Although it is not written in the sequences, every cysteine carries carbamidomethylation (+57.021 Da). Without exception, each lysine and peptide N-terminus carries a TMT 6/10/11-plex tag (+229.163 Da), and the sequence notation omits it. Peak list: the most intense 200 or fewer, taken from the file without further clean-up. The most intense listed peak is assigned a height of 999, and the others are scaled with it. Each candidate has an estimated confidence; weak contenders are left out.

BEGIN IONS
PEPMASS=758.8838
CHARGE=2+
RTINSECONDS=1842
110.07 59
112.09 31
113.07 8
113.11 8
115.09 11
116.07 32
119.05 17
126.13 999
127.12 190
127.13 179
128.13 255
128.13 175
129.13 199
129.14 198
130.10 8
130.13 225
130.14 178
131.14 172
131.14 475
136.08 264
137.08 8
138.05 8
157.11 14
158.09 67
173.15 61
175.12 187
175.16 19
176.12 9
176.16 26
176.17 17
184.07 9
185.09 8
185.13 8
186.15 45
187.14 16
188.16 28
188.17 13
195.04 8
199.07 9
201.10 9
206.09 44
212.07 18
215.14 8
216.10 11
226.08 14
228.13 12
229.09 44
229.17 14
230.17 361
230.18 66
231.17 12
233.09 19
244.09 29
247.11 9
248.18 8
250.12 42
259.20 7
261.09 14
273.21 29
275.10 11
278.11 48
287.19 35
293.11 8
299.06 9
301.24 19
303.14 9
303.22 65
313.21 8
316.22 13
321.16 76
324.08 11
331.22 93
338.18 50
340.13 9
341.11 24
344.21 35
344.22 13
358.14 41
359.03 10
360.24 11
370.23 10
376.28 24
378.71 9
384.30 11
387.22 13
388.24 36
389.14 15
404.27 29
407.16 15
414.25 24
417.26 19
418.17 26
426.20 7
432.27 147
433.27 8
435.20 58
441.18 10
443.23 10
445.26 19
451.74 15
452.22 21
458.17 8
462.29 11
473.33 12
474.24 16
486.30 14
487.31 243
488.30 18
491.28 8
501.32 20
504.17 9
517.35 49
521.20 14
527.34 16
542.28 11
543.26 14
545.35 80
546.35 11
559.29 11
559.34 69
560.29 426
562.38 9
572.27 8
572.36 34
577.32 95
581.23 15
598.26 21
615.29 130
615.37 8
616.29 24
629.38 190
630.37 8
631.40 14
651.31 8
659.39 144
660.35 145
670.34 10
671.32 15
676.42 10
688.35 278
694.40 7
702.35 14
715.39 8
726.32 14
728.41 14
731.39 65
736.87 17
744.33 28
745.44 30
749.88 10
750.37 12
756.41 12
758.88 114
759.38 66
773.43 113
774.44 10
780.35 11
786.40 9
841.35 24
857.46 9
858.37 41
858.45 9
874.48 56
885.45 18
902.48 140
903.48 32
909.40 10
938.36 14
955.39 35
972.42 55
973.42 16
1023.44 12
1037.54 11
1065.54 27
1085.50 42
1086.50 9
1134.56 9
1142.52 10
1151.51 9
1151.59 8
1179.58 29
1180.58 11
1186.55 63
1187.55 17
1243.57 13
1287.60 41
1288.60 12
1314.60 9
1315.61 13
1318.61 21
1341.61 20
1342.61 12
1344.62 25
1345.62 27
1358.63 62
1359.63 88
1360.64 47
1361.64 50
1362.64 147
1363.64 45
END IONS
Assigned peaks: 175.12 is y1, 338.18 is y2, 452.22 is y3, 615.29 is y4, 744.33 is y5, 858.37 is y6, 972.42 is y7, 1085.50 is y8, 1186.55 is y9, 331.22 is b1, 432.27 is b2, 545.35 is b3, 659.39 is b4, 773.43 is b5, 902.48 is b6, 1065.54 is b7, 1179.58 is b8, 157.11 is y1-H2O, 158.09 is y1-NH3, 321.16 is y2-NH3, 435.20 is y3-NH3, 598.26 is y4-NH3, 726.32 is y5-H2O, 841.35 is y6-NH3, 955.39 is y7-NH3, 414.25 is b2-H2O, 527.34 is b3-H2O, 756.41 is b5-NH3, 885.45 is b6-NH3, 303.22 is a1, 404.27 is a2, 517.35 is a3, 631.40 is a4, 745.44 is a5, 874.48 is a6, 1037.54 is a7, 1151.59 is a8, 749.88 is precursor-H2O^2, 750.37 is precursor-NH3^2, 758.88 is precursor^2, 340.13 is internal-NNE-H2O, 358.14 is internal-NNE, 389.14 is internal-NEY-H2O, 407.16 is internal-NEY, 441.18 is internal-YNY, 443.23 is internal-TINN, 521.20 is internal-NNEY, 112.09 is immonium R-NH3, 136.08 is immonium Y, 230.17 is intact tag, 126.13 is reporter ion, 127.12 is reporter ion, 127.13 is reporter ion, 128.13 is reporter ion, 128.13 is reporter ion, 129.13 is reporter ion, 129.14 is reporter ion, 130.13 is reporter ion, 130.14 is reporter ion, 131.14 is reporter ion, 131.14 is reporter ion, 137.08 is immonium Y isotope, 176.12 is y1 isotope, 231.17 is intact tag isotope, 433.27 is b2 isotope, 546.35 is b3 isotope, 616.29 is y4 isotope, 759.38 is precursor^2 isotope, 774.44 is b5 isotope, 903.48 is b6 isotope, 973.42 is y7 isotope, 1086.50 is y8 isotope, 1180.58 is b8 isotope, 1187.55 is y9 isotope
Best match: TTINNEYNYR
Certainty: 99%
Molecular formula: C63[13C]4H102N17[15N]O22; Calculated monoisotopic mass: 1515.7521 Da; Mass error: +0.6 ppm; Bond coverage: 9 of 9; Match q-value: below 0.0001; Protein's organism: Homo sapiens

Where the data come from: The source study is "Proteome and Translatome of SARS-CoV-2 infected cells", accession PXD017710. Species sampled: Homo sapiens. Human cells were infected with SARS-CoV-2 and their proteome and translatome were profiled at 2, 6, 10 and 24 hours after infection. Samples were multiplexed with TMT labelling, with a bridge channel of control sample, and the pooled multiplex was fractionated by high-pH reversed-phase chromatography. Recorded for this sample: run type: fraction series; material: cells; fraction: 2. Protein cleavage by trypsin. These are HCD spectra acquired on Q Exactive HF.